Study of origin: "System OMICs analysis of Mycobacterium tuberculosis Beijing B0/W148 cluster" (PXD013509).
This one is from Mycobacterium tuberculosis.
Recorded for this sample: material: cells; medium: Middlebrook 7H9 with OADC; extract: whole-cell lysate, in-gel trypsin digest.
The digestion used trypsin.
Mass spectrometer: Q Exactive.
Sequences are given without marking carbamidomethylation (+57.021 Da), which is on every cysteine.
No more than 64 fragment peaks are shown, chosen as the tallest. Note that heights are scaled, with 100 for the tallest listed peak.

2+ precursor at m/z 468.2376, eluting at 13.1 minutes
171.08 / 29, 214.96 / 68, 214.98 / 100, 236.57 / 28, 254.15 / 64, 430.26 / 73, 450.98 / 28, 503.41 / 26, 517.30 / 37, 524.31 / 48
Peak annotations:
430.26 → y(4)
517.30 → y(5)
Putative peptide: ESTTSPSVK (prob. 90%)
PTMs: none
Mass error: -0.1 ppm
Cleavages seen: 2 of 8
Measured neutral mass: 934.461 Da
Stretches of unproven order: E1-T4, P6-K9